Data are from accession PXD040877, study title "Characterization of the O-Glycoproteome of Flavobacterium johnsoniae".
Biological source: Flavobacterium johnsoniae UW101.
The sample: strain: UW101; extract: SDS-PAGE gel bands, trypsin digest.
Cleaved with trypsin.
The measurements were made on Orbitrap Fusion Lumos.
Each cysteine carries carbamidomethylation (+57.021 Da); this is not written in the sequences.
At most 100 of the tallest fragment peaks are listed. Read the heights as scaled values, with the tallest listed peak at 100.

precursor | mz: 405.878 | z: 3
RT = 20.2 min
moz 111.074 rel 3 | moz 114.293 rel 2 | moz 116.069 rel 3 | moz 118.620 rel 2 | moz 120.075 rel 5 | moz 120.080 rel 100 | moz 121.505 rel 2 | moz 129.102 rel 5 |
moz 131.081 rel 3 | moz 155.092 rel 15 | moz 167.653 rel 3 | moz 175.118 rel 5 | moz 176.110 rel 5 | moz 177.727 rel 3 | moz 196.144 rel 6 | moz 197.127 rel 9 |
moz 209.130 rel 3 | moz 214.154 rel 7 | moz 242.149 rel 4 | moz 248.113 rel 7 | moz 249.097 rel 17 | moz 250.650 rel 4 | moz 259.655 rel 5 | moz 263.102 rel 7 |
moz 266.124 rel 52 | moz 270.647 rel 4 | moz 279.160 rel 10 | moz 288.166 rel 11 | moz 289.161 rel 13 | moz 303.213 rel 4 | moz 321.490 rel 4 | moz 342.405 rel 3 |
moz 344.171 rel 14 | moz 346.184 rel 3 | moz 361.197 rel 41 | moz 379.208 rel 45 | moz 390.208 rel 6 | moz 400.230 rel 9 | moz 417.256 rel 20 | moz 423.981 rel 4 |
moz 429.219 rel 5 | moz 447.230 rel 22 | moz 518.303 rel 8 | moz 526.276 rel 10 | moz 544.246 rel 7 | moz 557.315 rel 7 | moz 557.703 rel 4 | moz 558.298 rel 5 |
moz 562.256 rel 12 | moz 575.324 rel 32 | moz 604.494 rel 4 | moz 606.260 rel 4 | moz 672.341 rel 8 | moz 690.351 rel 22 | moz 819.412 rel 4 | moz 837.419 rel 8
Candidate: HQIFDGTNRK
Posterior probability: 99%
Runners-up: none found
Molecular formula: C52H82N18O16; Intensity explained: 73%; Bond coverage: 7 of 9; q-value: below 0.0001; Residues the ladder does not order: H1-Q2, R9-K10
Marked peaks: y_2 303.213, y_3 417.256, y_3++ 209.130, y_4 518.303, y_4++ 259.655, y_5 575.324, y_5++ 288.166, y_6 690.351, y_7 837.419, b_2 266.124, b_3 379.208, b_4 526.276, y_1-H2O 129.102, y_3-NH3 400.230, y_4-H2O++ 250.650, y_5-H2O 557.315, y_5-NH3 558.298, y_5-H2O++ 279.160, y_6-H2O 672.341, y_7-H2O 819.412, b_2-H2O 248.113, b_2-NH3 249.097, b_3-H2O 361.197, int QI-CO 214.154, int QI 242.149, int FD 263.102, int GTNR 429.219, immonium F 120.080